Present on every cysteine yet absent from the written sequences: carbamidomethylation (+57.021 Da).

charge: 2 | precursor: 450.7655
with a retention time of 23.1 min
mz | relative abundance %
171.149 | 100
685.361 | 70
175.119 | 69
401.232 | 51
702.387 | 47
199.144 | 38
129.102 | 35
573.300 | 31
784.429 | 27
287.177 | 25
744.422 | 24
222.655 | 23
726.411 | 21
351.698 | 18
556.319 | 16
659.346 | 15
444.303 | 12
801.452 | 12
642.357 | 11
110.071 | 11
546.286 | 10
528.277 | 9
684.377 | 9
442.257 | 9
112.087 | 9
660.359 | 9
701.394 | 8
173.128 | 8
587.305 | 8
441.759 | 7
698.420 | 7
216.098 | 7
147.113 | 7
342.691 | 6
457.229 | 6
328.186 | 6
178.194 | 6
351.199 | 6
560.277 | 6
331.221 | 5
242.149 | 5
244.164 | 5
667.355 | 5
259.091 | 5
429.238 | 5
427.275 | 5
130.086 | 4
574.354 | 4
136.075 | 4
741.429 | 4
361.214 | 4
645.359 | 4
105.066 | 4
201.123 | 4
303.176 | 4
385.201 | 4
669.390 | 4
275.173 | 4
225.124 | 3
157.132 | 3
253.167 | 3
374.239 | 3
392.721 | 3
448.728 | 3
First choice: VVEEIRR
Confidence in the match: very strong
Modifications: none | Formula: C38H69N13O12 | Calculated monoisotopic mass: 899.5189 Da | Precursor mass error: -2.7 ppm | Share of listed intensity explained: 66% | Cleavages seen: 6 of 6 | Order not shown by the fragments: none
What each peak is:
* 112.087 = immonium R-17
* 171.149 = a2
* 175.119 = y1
* 199.144 = b2
* 259.091 = internal EE
* 287.177 = y4^2+
* 328.186 = b3
* 331.221 = y2
* 342.691 = y5-18^2+
* 351.698 = y5^2+
* 392.721 = y6-17^2+
* 401.232 = y6^2+
* 427.275 = y3-17
* 441.759 = parent-18^2+
* 442.257 = parent-17^2+
* 444.303 = y3
* 457.229 = b4
* 528.277 = internal EEIR
* 556.319 = y4-17
* 684.377 = y5-18
* 685.361 = y5-17
* 698.420 = a6
* 702.387 = y5
* 726.411 = b6
* 784.429 = y6-17
* 801.452 = y6

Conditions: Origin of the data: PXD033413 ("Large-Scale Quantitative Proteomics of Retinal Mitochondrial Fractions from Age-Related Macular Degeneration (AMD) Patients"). Taxonomy: Homo sapiens. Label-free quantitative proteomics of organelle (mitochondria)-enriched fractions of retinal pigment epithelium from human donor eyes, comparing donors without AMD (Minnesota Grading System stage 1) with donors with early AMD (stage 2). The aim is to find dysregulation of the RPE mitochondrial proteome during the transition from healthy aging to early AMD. RPE pellets freeze/thawed, differential centrifugation to organelle-enriched fraction; surfactant cocktail extraction, precipitation, on-pellet tryptic digestion; nano-LC (65 cm C18, 180 min) Orbitrap Fusion Lumos DDA, HCD, 240k MS1 (IonStar label-free). Experimental condition: material: retinal pigment epithelium, organelle-enriched fraction; clinical group: no AMD (Minnesota Grading System stage 1). For digestion, trypsin was used. The mass spectrometer was Orbitrap Fusion Lumos.